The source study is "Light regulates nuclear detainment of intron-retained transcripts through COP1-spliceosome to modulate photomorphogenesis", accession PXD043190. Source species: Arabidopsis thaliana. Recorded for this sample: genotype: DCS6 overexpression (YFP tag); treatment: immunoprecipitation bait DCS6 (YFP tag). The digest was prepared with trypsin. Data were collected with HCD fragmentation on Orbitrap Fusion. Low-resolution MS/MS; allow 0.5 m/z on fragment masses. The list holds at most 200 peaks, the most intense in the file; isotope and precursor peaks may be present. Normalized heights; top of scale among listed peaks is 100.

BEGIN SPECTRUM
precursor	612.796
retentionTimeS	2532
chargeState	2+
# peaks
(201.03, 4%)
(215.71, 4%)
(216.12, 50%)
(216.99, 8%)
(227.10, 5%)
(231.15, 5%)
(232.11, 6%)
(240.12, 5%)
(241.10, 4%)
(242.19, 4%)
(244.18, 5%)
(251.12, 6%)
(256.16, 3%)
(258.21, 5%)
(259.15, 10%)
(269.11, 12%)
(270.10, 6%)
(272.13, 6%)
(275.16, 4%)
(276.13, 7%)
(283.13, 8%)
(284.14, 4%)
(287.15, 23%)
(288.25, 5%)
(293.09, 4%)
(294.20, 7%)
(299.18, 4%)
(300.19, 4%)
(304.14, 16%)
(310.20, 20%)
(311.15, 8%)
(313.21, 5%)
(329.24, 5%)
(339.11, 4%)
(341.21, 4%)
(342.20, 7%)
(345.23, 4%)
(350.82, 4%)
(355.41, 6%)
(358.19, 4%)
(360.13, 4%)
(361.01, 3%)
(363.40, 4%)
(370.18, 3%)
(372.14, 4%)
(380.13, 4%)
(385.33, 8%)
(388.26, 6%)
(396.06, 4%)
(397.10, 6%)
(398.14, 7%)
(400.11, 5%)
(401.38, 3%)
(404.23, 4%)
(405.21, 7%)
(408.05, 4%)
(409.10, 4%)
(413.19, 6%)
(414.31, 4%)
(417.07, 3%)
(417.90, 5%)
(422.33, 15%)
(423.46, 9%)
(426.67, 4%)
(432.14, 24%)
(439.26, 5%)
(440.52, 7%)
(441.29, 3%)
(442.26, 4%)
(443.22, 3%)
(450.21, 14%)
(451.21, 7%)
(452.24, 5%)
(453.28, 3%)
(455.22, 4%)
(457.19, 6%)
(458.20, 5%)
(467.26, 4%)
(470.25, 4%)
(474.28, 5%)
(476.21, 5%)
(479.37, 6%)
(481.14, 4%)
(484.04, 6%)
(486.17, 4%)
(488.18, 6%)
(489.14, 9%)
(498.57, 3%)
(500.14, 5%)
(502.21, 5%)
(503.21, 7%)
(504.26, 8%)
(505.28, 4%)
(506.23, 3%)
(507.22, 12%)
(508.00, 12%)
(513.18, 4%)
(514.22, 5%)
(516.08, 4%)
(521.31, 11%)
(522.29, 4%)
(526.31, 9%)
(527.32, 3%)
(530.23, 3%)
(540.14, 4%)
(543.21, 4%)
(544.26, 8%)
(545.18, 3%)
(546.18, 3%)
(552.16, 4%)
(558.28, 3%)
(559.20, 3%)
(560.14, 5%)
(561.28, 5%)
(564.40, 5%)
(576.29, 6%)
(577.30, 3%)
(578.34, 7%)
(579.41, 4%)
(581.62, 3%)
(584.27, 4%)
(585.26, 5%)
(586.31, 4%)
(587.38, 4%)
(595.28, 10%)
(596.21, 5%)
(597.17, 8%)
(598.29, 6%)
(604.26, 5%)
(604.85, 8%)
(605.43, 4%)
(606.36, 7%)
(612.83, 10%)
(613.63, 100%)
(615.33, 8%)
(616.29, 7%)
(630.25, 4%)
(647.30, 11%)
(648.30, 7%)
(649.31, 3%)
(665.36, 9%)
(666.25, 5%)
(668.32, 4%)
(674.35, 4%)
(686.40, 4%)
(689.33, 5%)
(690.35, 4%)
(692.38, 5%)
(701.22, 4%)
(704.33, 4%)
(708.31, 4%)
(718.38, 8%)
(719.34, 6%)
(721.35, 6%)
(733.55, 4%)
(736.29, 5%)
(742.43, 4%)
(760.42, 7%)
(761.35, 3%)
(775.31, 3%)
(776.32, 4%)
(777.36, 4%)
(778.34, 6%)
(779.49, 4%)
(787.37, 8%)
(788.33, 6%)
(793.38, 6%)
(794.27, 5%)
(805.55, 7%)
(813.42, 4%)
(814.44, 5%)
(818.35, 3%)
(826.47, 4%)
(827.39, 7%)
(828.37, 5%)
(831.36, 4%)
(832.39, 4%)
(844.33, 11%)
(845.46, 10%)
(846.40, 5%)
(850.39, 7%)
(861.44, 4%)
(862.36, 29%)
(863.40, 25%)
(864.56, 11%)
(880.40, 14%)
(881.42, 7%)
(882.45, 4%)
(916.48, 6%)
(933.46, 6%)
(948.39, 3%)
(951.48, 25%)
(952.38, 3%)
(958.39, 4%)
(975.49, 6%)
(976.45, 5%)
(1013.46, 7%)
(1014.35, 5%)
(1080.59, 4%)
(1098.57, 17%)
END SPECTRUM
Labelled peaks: 216.12 -> b2 | 862.36 -> b10-H2O | 432.14 -> b4-H2O or y5 | 287.15 -> b3 | 450.21 -> b4 | 880.40 -> b10 | 269.11 -> b3-H2O | 647.30 -> y8 or b7-H2O | 521.31 -> b5 | 259.15 -> a3 | 665.36 -> b7 | 504.26 -> b5-NH3 | 578.34 -> b6 | 881.42 -> b10 iso1 | 503.21 -> b5-H2O | 232.11 -> y3 | 975.49 -> b11-H2O | 793.38 -> b9 | 736.29 -> b8 | 666.25 -> b7 iso1 | 776.32 -> b9-NH3 | 522.29 -> b5 iso1 | 345.23 -> y4 | 704.33 -> y9 | 686.40 -> y9-H2O
Possible identities:
* NTAYAGSAGSLAAA - high
Modified residues: none
Formula: C51H81N15O20
Backbone bonds with an ion: 10 of 13
Protein match: Photosystem I reaction center subunit XI, chloroplastic (PSAL, Q9SUI4)
Organism: Arabidopsis thaliana
Measured neutral mass: 1223.577 Da